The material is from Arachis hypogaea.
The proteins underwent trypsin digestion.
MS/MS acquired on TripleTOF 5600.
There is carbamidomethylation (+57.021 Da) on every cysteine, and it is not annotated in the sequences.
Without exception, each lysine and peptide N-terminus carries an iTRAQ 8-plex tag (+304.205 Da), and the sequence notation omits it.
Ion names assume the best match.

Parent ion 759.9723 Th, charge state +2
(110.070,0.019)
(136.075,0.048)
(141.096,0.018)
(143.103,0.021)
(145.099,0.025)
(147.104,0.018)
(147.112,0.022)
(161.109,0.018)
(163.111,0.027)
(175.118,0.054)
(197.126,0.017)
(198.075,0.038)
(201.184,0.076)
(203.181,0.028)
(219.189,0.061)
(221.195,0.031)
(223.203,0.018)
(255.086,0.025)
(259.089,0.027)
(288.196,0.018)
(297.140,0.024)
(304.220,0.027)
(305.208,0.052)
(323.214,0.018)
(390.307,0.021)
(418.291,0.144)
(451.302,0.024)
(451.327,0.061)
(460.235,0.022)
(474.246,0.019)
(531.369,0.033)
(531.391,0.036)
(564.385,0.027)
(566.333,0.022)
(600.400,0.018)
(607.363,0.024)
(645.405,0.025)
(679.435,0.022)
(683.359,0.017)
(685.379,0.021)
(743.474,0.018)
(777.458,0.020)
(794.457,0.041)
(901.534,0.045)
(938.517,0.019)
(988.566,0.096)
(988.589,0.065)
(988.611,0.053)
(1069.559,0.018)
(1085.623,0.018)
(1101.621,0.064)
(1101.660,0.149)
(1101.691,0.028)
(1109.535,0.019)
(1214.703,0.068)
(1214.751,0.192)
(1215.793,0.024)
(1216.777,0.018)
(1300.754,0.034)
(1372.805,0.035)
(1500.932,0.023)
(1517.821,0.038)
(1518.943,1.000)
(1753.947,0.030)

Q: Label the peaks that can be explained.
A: y1 = 175.118, y6 = 743.474, y8 = 901.534, y9 = 988.589, y10 = 1101.660, b1 = 418.291, b2 = 531.391, b3-H2O = 600.400, b9-NH3 = 1214.751, a1 = 390.307, parent = 1518.943

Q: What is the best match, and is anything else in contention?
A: LISGTTLQLLR, 99%

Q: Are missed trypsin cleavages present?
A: None.

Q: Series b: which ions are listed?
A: b1 and b2.